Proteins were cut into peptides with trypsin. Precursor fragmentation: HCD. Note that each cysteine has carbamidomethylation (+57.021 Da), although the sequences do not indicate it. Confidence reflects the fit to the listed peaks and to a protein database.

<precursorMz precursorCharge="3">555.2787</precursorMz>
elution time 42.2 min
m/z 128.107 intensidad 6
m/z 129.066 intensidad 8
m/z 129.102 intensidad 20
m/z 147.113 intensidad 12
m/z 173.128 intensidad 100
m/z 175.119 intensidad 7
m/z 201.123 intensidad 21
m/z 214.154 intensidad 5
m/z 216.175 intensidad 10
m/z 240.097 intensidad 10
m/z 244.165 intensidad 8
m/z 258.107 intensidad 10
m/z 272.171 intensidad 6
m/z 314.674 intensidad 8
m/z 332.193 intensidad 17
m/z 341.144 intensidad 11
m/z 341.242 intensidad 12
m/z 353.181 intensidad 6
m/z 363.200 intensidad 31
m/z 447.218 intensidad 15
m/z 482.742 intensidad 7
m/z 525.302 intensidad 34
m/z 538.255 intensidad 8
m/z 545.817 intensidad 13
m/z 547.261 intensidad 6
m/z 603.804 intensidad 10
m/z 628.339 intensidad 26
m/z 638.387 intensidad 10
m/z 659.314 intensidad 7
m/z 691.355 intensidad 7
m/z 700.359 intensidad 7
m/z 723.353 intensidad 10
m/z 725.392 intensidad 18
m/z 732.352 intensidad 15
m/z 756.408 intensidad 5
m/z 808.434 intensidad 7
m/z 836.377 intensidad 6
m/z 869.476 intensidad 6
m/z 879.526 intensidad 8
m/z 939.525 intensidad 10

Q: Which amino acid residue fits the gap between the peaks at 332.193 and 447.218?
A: With a residue mass of 115.027, asparagine (N) with deamidation matches the gap of 115.025.

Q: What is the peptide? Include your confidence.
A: SIEQLEKEM[+15.9949]LN[+0.9840]GQK
Confidence: 99%

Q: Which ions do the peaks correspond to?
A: y1-H2O (129.102) | y1 (147.113) | a2 (173.128) | b2 (201.123) | internal-EQ-H2O (240.097) | internal-EQ (258.107) | y3 (332.193) | y4 (447.218) | y8²⁺ (482.742) | y9-H2O²⁺ (538.255) | y9²⁺ (547.261) | y10²⁺ (603.804) | y11-NH3²⁺ (659.314) | b6 (700.359) | y12-H2O²⁺ (723.353) | y12²⁺ (732.352) | y7 (836.377)

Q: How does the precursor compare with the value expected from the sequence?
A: Computed m/z 555.2784, giving +0.5 ppm error.

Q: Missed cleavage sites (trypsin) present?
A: Cleavage was missed after K7, for a total of 1.

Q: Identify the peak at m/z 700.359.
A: That's b6 at m/z 700.359, in other words the first 6 residues (SIEQLE), charge 1+.

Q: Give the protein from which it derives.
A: Glycerol-3-phosphate dehydrogenase [NAD(+)], cytoplasmic (Gpd1, P13707), residues 283 to 296.